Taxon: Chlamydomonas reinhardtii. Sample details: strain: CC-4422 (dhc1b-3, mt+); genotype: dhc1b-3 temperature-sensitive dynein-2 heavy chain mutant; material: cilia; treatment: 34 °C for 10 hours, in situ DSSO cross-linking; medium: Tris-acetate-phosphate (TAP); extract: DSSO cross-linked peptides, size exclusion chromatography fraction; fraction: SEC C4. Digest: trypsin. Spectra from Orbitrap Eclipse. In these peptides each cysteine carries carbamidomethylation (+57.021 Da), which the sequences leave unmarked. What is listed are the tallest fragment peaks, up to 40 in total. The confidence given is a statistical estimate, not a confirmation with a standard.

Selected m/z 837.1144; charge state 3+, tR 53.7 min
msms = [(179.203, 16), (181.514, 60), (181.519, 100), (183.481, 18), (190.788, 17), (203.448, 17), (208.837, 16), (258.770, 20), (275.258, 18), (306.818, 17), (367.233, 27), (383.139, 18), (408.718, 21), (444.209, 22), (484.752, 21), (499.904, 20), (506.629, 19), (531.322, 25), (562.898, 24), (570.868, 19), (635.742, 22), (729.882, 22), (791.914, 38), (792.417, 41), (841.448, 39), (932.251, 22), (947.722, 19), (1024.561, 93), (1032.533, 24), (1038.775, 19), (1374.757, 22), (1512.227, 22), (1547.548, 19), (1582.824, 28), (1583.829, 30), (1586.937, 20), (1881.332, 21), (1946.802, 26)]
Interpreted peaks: 367.233: internal VPVA; 444.209: b5-H2O; 791.914: y15++; 792.417: y15++ iso1; 841.448: y16++; 1024.561: b11; 1582.824: y15; 1583.829: y15 iso1
Top hit: SSSTVPVAVVPPALESAYAPKPGER
Estimated probability: 0.60
Also possible: anything else (prob. 0.40)
Measured neutral mass: 2508.321 Da